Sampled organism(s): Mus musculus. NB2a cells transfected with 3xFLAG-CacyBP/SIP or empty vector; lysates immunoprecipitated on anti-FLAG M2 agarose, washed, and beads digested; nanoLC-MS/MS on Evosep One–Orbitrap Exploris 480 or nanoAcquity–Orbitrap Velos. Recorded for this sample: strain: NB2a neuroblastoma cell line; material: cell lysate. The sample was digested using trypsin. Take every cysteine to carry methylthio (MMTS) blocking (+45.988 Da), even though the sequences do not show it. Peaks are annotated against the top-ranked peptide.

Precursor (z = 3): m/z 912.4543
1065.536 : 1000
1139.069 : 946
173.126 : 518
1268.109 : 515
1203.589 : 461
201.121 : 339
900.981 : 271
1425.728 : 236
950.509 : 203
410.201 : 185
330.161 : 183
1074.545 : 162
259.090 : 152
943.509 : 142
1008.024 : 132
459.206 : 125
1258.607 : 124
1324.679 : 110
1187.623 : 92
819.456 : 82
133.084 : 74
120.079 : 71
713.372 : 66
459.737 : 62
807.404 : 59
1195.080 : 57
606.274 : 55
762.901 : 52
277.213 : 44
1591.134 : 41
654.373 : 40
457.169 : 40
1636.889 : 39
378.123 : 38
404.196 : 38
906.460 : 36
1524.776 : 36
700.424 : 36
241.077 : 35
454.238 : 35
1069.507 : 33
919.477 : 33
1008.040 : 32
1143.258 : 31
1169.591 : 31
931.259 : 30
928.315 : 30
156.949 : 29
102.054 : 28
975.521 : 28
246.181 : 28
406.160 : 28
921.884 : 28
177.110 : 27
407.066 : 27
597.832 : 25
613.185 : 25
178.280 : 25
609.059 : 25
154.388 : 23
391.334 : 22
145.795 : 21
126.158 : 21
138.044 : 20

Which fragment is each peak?
102.054 → imm E
120.079 → imm F
173.126 → a2+
201.121 → b2+
241.077 → internal EE-H2O
246.181 → y2+
259.090 → internal EE
330.161 → b3+
378.123 → internal FN[+0.9840]D
459.206 → b4+
606.274 → b5+
700.424 → y6+
713.372 → y13++
762.901 → y14++
819.456 → y15++
900.981 → y16++
906.460 → p-H2O+++
943.509 → y9+
950.509 → y17++
1008.040 → y18++
1065.536 → y19++
1074.545 → y10+
1139.069 → y20++
1187.623 → y11+
1195.080 → y21-NH3++
1203.589 → y21++
1268.109 → y22++
1324.679 → y12+
1425.728 → y13+
1524.776 → y14+

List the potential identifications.
  SLEEFN[+0.9840]DVYLVTHLMGADLNNIVK | almost certain, 99%

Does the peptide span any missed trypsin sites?
No missed sites.

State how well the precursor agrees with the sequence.
Computed m/z 912.4581, giving -4.1 ppm error.